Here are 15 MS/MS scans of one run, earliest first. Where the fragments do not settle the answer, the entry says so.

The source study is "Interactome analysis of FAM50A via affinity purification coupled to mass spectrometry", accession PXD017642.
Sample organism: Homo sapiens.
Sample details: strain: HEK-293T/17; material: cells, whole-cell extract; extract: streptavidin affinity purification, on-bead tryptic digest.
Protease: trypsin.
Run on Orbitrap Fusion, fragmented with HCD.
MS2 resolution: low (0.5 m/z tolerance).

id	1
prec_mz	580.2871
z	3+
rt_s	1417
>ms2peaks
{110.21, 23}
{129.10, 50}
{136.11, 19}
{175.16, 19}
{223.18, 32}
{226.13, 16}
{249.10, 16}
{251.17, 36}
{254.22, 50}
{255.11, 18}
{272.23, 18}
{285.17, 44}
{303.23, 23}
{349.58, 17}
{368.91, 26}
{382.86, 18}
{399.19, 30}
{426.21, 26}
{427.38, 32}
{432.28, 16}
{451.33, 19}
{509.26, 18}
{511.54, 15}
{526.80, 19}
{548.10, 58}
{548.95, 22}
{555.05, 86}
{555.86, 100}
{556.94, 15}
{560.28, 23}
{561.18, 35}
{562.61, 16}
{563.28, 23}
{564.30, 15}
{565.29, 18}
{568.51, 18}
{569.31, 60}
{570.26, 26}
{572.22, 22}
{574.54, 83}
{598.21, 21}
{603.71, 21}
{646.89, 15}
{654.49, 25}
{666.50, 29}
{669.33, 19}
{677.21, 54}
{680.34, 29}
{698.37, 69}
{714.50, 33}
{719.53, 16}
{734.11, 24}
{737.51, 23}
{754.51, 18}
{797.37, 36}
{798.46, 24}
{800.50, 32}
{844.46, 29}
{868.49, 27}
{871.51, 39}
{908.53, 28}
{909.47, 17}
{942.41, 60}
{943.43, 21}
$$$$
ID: RPASVSS(fo)SAAVEHEQR
Chance of being right: 0.35
Other candidates: RPASVSSS(fo)AAVEHEQR - 0.35; RPASVS(fo)SSAAVEHEQR - 0.15
Localization is not certain.
Fragment annotation (best match): 110.21 [imm. H]; 129.10 [a1]; 175.16 [y1]; 226.13 [a2]; 254.22 [b2]; 285.17 [y2-H2O or y4++]; 303.23 [y2]; 427.38 [b9-H2O++]; 432.28 [y3]; 569.31 [y4]; 570.26 [y4 M+1]; 574.54 [parent-H2O+++]; 654.49 [b13++]; 680.34 [y5-H2O]; 698.37 [y5]; 797.37 [y6]; 798.46 [y6 M+1]; 800.50 [b8]; 868.49 [y7]; 871.51 [b9]; 942.41 [b10]; 943.43 [b10 M+1]

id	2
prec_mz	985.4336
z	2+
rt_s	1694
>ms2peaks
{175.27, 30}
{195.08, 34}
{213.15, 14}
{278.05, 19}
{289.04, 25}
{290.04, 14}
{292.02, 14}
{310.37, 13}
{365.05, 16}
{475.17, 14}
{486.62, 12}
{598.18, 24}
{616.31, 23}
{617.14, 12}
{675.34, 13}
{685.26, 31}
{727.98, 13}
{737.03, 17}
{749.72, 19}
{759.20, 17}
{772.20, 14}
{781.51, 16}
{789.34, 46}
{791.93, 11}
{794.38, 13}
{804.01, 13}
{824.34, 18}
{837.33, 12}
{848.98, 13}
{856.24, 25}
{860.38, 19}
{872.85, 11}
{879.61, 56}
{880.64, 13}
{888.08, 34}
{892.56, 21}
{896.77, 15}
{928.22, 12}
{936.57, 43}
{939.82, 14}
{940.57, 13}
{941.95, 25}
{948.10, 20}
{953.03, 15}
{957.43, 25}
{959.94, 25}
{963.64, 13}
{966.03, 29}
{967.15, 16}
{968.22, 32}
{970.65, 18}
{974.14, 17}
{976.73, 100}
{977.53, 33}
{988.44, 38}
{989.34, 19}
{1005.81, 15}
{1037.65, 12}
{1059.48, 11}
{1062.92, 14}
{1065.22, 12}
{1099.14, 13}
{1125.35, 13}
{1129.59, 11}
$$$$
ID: GHN(deam)SSNSPSLQAGGAEGAGDR
Chance of being right: 0.80
Other candidates: GHNSSN(deam)SPSLQAGGAEGAGDR - 0.15
Localization is not certain.
Fragment annotation (best match): 195.08 [b2]; 292.02 [b3-H2O]; 475.17 [y5]; 598.18 [b6]; 675.34 [y7]; 685.26 [b7]; 789.34 [y9]; 860.38 [y10]; 879.61 [y19-H2O++]; 976.73 [parent-H2O++]; 988.44 [y11]; 989.34 [y11 M+1]

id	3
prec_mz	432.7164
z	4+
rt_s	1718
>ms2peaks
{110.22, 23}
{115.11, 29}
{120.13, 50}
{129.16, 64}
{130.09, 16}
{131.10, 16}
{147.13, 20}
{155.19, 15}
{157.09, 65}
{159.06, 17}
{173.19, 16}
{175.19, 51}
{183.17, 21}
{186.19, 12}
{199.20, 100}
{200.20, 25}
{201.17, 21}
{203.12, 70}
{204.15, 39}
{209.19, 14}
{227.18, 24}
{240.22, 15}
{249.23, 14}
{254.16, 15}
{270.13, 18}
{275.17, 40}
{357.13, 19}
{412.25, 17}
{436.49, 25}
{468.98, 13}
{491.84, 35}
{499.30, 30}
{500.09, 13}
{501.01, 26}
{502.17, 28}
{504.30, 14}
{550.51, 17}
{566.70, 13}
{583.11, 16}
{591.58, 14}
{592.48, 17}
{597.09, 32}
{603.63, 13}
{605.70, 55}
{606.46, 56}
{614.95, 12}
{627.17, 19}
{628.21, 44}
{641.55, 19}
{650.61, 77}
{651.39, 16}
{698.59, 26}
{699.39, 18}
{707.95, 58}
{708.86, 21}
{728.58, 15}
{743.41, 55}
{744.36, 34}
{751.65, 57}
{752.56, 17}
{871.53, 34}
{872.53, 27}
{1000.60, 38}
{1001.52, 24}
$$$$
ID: LLSDAT(fo)VEKDESHAGK
Chance of being right: 0.70
Other candidates: LLS(fo)DATVEKDESHAGK - 0.15
Localization is not certain.
Fragment annotation (best match): 110.22 [imm. H]; 129.16 [y1-H2O]; 147.13 [y1]; 186.19 [y2-H2O]; 199.20 [a2]; 204.15 [y2]; 209.19 [b2-H2O]; 227.18 [b2]; 275.17 [y3]; 412.25 [y4]; 436.49 [y8++]; 499.30 [y5]; 501.01 [y9++]; 550.51 [y10++]; 614.95 [y11++]; 628.21 [y6]; 650.61 [y12++]; 707.95 [y13++]; 743.41 [y7]; 744.36 [y7 M+1]; 751.65 [y14++]; 871.53 [y8]; 1000.60 [y9]; 1001.52 [y9 M+1]

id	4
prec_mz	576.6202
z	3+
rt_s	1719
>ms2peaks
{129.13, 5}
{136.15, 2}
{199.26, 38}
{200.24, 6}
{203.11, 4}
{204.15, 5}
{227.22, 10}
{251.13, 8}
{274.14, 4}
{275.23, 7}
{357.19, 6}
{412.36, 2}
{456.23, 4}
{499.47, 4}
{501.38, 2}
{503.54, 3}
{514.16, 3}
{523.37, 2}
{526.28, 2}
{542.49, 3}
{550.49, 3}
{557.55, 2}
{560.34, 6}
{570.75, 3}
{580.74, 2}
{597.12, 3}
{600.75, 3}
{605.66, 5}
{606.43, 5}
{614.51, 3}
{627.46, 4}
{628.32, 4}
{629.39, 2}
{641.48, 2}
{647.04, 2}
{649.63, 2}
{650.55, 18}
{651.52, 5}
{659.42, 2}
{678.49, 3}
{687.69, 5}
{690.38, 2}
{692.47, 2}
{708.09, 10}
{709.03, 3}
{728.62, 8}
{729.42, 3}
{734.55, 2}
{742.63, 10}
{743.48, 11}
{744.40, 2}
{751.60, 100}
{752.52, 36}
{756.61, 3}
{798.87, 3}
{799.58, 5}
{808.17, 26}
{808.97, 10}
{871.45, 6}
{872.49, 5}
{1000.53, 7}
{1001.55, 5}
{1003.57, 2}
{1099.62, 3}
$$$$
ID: LLSDAT(fo)VEKDESHAGK
Chance of being right: 0.70
Other candidates: LLS(fo)DATVEKDESHAGK - 0.15
Localization is not certain.
Fragment annotation (best match): 199.26 [a2]; 204.15 [y2]; 227.22 [b2]; 275.23 [y3]; 412.36 [y4]; 550.49 [y10++]; 650.55 [y12++]; 708.09 [y13++]; 728.62 [b7]; 742.63 [y14-H2O++]; 743.48 [y7]; 744.40 [y7 M+1]; 751.60 [y14++]; 808.17 [y15++]; 871.45 [y8]; 872.49 [y8 M+1]; 1000.53 [y9]; 1001.55 [y9 M+1]; 1099.62 [y10]

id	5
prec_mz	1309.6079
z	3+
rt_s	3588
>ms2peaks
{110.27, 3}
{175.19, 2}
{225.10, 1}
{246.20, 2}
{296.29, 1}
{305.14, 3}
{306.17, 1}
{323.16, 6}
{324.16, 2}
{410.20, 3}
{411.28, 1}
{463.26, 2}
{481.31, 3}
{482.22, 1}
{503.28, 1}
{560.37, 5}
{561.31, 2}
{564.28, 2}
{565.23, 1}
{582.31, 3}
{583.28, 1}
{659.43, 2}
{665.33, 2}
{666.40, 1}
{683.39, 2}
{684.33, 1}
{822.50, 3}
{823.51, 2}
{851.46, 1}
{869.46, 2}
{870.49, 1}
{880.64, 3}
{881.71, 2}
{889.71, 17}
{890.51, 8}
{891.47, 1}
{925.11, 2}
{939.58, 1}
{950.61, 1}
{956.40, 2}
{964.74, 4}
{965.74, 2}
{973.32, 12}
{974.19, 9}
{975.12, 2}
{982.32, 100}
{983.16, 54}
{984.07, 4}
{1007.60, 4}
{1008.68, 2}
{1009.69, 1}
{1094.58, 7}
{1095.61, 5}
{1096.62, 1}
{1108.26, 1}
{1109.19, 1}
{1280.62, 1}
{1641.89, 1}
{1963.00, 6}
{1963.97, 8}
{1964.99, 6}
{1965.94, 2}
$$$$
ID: unknown

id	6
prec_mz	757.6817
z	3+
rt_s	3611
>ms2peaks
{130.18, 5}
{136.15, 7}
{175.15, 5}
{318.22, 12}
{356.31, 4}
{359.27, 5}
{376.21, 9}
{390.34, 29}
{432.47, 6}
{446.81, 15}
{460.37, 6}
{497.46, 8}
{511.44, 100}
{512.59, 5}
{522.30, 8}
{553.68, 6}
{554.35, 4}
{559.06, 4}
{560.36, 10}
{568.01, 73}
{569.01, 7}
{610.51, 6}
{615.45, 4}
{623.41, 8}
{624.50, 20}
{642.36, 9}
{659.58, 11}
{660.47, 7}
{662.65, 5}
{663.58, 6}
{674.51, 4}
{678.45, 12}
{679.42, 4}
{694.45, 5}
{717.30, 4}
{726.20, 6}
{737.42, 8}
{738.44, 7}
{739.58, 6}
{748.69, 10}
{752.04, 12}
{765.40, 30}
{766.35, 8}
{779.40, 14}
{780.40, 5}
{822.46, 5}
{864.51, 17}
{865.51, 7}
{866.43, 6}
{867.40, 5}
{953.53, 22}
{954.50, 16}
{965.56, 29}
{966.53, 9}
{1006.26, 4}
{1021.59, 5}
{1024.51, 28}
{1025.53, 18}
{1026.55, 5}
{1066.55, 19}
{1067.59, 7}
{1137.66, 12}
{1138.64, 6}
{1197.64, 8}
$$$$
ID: unassigned

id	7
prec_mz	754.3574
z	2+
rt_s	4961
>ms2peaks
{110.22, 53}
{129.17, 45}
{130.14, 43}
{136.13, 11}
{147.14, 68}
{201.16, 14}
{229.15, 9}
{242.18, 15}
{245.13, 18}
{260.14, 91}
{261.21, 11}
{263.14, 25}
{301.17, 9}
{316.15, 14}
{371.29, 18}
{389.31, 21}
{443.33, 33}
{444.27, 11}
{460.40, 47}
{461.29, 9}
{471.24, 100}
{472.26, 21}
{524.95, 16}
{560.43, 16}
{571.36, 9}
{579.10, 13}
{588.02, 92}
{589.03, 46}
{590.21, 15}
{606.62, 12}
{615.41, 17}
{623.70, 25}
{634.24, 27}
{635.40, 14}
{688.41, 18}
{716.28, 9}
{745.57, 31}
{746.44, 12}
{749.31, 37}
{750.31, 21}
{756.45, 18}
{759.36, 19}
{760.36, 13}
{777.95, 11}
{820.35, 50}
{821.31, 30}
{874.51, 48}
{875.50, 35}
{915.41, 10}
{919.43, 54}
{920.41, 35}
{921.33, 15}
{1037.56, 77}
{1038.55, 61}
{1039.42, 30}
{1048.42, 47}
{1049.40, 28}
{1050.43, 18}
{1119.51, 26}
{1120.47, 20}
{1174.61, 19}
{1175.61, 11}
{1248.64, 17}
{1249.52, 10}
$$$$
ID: FS(fo)AHYDAVEAELK
Chance of being right: 0.45
Other candidates: (fo)-FSAHYDAVEAELK - 0.40
Localization is not certain.
Fragment annotation (best match): 110.22 [imm. H]; 129.17 [y1-H2O]; 136.13 [imm. Y]; 147.14 [y1]; 242.18 [y2-H2O]; 245.13 [b2-H2O]; 260.14 [y2]; 263.14 [b2]; 316.15 [b3-H2O]; 371.29 [y3-H2O or y7-H2O++]; 389.31 [y3]; 443.33 [y4-NH3 or a4]; 460.40 [y4]; 461.29 [y4 M+1]; 471.24 [b4]; 472.26 [b4 M+1]; 524.95 [b9++]; 560.43 [b10++]; 571.36 [y5-H2O]; 588.02 [y10++]; 634.24 [b5]; 635.40 [b5 M+1]; 688.41 [y6]; 745.57 [parent-H2O++]; 749.31 [b6]; 750.31 [b6 M+1]; 759.36 [y7]; 820.35 [b7]; 821.31 [b7 M+1]; 874.51 [y8]; 875.50 [y8 M+1]; 919.43 [b8]; 920.41 [b8 M+1]; 1037.56 [y9]; 1038.55 [y9 M+1]; 1048.42 [b9]; 1049.40 [b9 M+1]; 1119.51 [b10]; 1120.47 [b10 M+1]; 1174.61 [y10]; 1175.61 [y10 M+1]; 1248.64 [b11]; 1249.52 [b11 M+1]

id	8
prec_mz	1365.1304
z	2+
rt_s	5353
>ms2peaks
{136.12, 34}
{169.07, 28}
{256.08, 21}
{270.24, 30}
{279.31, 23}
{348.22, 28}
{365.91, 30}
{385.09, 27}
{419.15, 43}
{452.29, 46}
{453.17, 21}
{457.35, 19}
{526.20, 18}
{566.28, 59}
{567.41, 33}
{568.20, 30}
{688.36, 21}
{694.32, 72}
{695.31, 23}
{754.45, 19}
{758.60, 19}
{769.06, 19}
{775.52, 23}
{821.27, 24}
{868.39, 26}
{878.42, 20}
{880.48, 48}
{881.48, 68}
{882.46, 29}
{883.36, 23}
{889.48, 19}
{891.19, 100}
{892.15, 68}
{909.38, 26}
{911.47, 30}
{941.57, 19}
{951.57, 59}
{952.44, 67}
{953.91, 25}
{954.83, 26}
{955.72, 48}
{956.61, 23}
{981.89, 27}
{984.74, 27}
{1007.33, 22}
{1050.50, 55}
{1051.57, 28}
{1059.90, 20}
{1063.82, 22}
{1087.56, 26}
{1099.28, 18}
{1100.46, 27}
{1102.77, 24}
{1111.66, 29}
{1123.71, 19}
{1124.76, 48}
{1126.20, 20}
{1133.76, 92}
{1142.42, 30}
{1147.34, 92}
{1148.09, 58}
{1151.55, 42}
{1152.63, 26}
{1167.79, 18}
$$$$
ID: unassigned

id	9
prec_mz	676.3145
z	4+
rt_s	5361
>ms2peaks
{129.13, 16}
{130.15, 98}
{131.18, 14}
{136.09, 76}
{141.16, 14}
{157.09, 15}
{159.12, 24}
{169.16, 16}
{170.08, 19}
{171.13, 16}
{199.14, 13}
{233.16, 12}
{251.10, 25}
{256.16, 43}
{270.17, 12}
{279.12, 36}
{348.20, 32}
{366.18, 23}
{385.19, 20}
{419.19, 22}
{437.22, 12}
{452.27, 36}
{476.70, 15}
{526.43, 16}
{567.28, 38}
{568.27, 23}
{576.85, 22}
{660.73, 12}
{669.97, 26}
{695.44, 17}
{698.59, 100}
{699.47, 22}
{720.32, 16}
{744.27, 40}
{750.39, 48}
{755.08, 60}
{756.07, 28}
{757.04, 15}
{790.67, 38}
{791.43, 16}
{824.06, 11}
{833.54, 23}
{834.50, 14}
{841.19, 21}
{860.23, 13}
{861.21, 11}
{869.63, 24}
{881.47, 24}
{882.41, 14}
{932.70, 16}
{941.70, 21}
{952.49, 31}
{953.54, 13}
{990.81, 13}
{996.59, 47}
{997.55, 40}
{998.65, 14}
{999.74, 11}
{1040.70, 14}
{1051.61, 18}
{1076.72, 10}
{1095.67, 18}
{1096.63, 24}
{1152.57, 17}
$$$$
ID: YDSAPATDGSGTALGWTVAWKN(deam)NYR
Chance of being right: 0.90
Other candidates: YDSAPATDGSGTALGWTVAWKNN(deam)YR - 0.05
Localization is not certain.
Theoretical neutral mass: 2701.2409 Da
Fragment annotation (best match): 136.09 [imm. Y]; 159.12 [imm. W]; 251.10 [a2]; 279.12 [b2]; 348.20 [y5++ or b3-H2O]; 366.18 [b3]; 419.19 [b4-H2O]; 437.22 [b4]; 452.27 [y3]; 526.43 [y8++]; 567.28 [y4]; 576.85 [y9++]; 669.97 [y10++]; 695.44 [y5]; 698.59 [y11++]; 755.08 [y12++]; 790.67 [y13++]; 841.19 [y14++]; 869.63 [y15++]; 881.47 [y6]; 882.41 [y6 M+1]; 941.70 [y17++]; 952.49 [y7]; 953.54 [y7 M+1]; 1040.70 [y19-H2O++]; 1051.61 [y8]; 1152.57 [y9]

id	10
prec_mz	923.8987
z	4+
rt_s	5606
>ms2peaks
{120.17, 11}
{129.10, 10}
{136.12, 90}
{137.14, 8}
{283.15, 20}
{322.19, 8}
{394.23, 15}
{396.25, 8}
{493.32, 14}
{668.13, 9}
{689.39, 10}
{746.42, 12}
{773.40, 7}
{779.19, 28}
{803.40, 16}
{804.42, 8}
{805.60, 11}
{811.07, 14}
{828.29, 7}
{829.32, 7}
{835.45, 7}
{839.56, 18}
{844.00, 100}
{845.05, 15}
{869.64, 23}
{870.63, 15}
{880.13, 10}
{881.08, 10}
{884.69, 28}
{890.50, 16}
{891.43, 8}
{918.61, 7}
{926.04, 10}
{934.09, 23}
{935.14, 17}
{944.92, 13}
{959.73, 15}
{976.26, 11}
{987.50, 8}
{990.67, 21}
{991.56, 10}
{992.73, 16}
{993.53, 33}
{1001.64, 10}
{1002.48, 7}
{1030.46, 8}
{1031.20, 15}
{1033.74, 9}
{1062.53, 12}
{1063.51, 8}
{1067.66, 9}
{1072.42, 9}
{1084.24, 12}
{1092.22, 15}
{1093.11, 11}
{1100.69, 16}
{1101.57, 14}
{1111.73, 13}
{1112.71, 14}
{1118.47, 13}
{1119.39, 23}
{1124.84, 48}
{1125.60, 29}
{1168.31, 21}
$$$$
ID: SAYPGQITSNMFCAGYLEGGKDSCQGDSGGPVVCSGK with a sodium ion in place of a proton (+21.982 Da) (unlocalised)
Chance of being right: 0.40
Fragment annotation: 120.17 [imm. F]; 129.10 [y1-H2O]; 136.12 [imm. Y]; 322.19 [b3]; 394.23 [y4]; 493.32 [y5]; 668.13 [y21+++]; 689.39 [y7]; 746.42 [y8]; 803.40 [y9]; 804.42 [y9 M+1]; 869.64 [y19++]; 890.50 [y10]; 891.43 [y10 M+1]; 944.92 [y20++]; 1001.64 [y21++]; 1030.46 [y31+++]; 1062.53 [y12]; 1063.51 [y12 M+1]; 1111.73 [y23++]; 1124.84 [y34+++]

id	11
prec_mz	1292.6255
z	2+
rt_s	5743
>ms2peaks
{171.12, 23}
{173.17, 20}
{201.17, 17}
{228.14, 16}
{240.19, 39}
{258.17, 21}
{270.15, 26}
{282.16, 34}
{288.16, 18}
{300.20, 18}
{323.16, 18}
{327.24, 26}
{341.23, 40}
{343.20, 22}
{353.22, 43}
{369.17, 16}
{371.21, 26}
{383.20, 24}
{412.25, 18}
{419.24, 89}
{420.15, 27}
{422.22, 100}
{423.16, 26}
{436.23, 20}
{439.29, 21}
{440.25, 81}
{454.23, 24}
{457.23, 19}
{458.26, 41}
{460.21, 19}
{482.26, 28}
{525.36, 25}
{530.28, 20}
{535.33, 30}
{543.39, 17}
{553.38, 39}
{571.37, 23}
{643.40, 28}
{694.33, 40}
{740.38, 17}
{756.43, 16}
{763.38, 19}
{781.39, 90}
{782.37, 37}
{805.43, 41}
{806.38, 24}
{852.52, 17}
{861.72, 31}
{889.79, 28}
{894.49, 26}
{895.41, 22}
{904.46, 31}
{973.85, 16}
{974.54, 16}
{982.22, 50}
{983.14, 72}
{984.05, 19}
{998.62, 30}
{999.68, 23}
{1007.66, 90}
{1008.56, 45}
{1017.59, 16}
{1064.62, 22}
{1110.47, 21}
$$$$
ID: VASISLPTSCASAGTQCLISGW[+31.9898]GNTK
Chance of being right: 0.40
Fragment annotation: 171.12 [b2]; 240.19 [b3-H2O]; 258.17 [b3]; 343.20 [a4]; 353.22 [b4-H2O]; 371.21 [b4]; 419.24 [y4]; 420.15 [y4 M+1]; 440.25 [b5-H2O]; 458.26 [b5]; 543.39 [a6]; 553.38 [b6-H2O]; 571.37 [b6]; 694.33 [y6]; 763.38 [y7-H2O]; 781.39 [y7]; 782.37 [y7 M+1]; 894.49 [y8]; 1007.66 [y9 or y20++]; 1110.47 [y10]

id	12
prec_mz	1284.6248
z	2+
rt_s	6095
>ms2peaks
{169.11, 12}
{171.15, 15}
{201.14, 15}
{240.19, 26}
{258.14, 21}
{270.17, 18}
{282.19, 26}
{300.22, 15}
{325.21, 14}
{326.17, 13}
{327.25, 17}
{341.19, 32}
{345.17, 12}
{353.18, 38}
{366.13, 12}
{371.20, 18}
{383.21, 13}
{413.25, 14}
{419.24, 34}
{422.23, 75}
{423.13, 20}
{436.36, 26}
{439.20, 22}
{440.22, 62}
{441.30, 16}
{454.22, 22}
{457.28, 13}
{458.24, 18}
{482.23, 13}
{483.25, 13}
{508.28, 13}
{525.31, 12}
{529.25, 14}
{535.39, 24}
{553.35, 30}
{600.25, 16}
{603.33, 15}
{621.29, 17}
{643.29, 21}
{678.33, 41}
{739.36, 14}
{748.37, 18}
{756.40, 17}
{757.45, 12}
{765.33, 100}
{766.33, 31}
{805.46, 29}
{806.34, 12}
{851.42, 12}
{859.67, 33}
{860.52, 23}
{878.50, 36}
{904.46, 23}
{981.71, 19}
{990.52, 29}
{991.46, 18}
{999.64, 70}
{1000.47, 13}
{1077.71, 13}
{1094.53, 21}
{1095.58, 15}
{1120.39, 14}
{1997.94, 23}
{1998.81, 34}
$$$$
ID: VASISLPTSCASAGTQCLISGW[+15.9949]GNTK
Chance of being right: 0.40
Fragment annotation: 171.15 [b2]; 240.19 [b3-H2O]; 258.14 [b3]; 345.17 [y3-NH3]; 353.18 [b4-H2O]; 371.20 [b4]; 419.24 [y4]; 440.22 [b5-H2O]; 441.30 [b5-H2O M+1]; 458.24 [b5]; 553.35 [b6-H2O]; 603.33 [y5-H2O]; 621.29 [y5]; 678.33 [y6]; 748.37 [y7-NH3]; 765.33 [y7]; 766.33 [y7 M+1]; 805.46 [y16++]; 878.50 [y8]; 990.52 [y20-H2O++]; 999.64 [y20++]; 1094.53 [y10]; 1095.58 [y10 M+1]; 1997.94 [y20]; 1998.81 [y20 M+1]

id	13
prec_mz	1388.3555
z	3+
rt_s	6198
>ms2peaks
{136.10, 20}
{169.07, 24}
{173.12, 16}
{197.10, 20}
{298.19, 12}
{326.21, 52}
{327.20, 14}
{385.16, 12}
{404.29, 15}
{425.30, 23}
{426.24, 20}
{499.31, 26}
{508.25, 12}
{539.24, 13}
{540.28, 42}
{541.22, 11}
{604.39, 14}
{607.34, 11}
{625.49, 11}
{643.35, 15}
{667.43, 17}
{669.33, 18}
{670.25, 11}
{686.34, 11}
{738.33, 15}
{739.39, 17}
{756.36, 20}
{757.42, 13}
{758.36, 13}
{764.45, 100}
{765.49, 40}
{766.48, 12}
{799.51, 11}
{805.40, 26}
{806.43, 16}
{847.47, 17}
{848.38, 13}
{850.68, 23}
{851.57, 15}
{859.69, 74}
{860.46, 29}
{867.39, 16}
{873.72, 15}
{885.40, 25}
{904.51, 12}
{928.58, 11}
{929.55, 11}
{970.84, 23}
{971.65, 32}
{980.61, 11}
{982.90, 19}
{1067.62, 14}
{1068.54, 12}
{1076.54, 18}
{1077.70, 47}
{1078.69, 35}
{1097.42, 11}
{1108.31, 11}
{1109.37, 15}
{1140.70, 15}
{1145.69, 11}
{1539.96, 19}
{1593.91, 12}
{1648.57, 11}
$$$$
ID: SIPVEVDESEPYPSQLLKPIPEYSPEEESEPPAPNIR with an M+1 precursor
Chance of being right: 0.60
Fragment annotation: 136.10 [imm. Y]; 173.12 [a2]; 298.19 [b3]; 385.16 [y3-NH3]; 499.31 [y4]; 508.25 [b5-H2O]; 607.34 [b6-H2O]; 625.49 [b6]; 667.43 [y6]; 764.45 [y7]; 765.49 [y7 M+1]; 980.61 [y9]; 1109.37 [y10]

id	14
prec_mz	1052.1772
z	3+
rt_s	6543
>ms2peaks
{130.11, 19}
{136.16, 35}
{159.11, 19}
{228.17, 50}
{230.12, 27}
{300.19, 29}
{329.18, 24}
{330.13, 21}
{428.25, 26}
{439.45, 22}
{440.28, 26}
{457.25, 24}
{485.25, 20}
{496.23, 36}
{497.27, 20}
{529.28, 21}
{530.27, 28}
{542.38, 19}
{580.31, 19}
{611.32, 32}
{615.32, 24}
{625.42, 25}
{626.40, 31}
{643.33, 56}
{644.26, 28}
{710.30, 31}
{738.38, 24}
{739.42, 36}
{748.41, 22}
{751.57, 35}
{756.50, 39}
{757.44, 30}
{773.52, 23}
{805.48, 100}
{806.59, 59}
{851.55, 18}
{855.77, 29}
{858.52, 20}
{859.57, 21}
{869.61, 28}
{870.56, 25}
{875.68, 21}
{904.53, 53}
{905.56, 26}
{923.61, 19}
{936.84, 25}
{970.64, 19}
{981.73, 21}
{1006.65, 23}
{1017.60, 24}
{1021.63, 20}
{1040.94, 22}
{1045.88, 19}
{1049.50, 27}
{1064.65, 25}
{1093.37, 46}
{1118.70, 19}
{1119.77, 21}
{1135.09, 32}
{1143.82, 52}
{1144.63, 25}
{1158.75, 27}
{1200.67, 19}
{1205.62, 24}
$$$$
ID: none found

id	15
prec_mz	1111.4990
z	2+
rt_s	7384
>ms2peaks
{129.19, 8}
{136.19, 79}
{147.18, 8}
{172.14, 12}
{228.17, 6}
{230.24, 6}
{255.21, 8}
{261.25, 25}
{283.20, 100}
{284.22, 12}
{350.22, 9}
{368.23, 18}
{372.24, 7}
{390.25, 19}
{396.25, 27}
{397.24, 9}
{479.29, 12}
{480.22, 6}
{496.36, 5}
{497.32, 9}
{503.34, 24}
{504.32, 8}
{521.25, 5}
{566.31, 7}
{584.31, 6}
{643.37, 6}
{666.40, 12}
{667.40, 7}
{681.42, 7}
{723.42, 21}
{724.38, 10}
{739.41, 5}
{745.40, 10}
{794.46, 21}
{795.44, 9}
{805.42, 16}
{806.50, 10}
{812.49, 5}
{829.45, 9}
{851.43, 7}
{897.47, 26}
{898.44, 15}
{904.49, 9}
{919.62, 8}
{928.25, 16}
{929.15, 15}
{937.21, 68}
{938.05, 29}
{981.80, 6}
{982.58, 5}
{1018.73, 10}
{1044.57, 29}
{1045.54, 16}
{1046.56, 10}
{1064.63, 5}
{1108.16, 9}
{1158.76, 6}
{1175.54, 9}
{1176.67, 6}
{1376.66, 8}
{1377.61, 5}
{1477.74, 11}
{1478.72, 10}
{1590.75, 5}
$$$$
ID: S[+27.9949]AYPGQITSNMFCAGYLEGGK
Chance of being right: 0.20
Other candidates: [+27.9949]-SAYPGQITSNMFCAGYLEGGK - 0.15
Localization is not certain.
Fragment annotation (best match): 129.19 [y1-H2O]; 136.19 [imm. Y]; 147.18 [y1]; 261.25 [y3]; 350.22 [b3]; 372.24 [y4-H2O]; 390.25 [y4]; 503.34 [y5]; 666.40 [y6]; 667.40 [y6 M+1]; 723.42 [y7]; 724.38 [y7 M+1]; 739.41 [y14++]; 745.40 [b7]; 794.46 [y8]; 795.44 [y8 M+1]; 829.45 [b8-NH3]; 897.47 [y9]; 898.44 [y9 M+1]; 937.21 [y18++]; 1018.73 [y19++]; 1044.57 [y10]; 1045.54 [y10 M+1]; 1175.54 [y11]; 1176.67 [y11 M+1]; 1376.66 [y13]; 1377.61 [y13 M+1]; 1477.74 [y14]; 1478.72 [y14 M+1]; 1590.75 [y15]